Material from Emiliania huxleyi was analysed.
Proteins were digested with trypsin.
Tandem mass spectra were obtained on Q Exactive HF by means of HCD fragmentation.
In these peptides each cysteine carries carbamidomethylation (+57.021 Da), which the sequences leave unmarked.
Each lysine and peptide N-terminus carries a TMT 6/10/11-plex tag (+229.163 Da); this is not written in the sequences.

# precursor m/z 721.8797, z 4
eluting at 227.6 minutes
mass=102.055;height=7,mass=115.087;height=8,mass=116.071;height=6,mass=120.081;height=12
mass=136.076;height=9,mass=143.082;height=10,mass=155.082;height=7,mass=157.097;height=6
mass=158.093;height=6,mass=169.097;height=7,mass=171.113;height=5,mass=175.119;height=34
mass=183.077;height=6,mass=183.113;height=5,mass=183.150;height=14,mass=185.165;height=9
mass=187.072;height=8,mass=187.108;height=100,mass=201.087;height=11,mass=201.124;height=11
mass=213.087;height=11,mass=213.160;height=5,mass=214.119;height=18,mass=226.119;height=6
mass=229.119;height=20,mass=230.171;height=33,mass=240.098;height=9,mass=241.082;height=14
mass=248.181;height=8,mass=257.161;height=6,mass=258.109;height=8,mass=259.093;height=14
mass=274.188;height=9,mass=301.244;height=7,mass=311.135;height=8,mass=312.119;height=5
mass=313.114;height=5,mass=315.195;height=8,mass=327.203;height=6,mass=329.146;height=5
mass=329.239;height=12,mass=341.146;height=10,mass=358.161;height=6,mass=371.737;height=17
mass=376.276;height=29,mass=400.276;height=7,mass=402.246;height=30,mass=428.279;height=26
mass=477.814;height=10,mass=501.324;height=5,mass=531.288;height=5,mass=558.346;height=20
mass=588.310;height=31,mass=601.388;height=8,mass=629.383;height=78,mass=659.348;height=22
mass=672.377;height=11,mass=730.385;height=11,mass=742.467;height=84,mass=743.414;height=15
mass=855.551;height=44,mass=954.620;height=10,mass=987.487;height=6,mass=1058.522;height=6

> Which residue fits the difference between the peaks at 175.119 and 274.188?
Spacing 99.069 -> valine (V), residue mass 99.068.

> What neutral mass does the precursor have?
2883.490 Da [(m/z − 1.00728) × 4].

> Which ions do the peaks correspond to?
| m/z | ion |
|---|---|
| 175.119 | y1+ |
| 274.188 | y2+ |
| 402.246 | y4+ |
| 531.288 | y5+ |
| 588.310 | y6+ |
| 659.348 | y7+ |
| 730.385 | y8+ |
| 987.487 | y10+ |
| 1058.522 | y11+ |
| 329.239 | b1+ |
| 400.276 | b2+ |
| 501.324 | b3+ |
| 558.346 | b4+ |
| 629.383 | b5+ |
| 742.467 | b6+ |
| 855.551 | b7+ |
| 954.620 | b8+ |
| 158.093 | y1-NH3+ |
| 257.161 | y2-NH3+ |
| 301.244 | a1+ |
| 601.388 | a5+ |
| 115.087 | internal AA-CO |
| 143.082 | internal AA |
| 171.113 | internal AV |
| 183.077 | internal EA-H2O |
| 185.165 | internal LV-CO |
| 187.072 | internal DA |
| 201.087 | internal EA |
| 201.124 | internal VE-CO |
| 213.160 | internal LV |
| 214.119 | internal AAA |
| 229.119 | internal VE |
| 240.098 | internal EQ-H2O |
| 241.082 | internal EE-H2O |
| 258.109 | internal EQ |
| 259.093 | internal EE |
| 311.135 | internal AEQ-H2O |
| 329.146 | internal AEQ |
| 358.161 | internal VEE |
| 102.055 | imm. E |
| 230.171 | cleaved tag |

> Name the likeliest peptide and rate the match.
VATGALLVEEAGSDAAAAAEQAAGEGAVR - very high

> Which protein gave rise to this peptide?
valine--tRNA ligase (EMIHUDRAFT_64203, R1D0Q9), residues 803 to 831; it is shared, with other genes numbering 1.

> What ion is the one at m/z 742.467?
m/z: 742.467 | Ion: b6+ | Description: the first 6 residues (VATGAL), charge 1+

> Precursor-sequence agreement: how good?
Calculation gives m/z 721.8767, hence an error of +4.2 ppm.

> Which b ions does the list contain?
b1, b2, b3, b4, b5, b6, b7 and b8.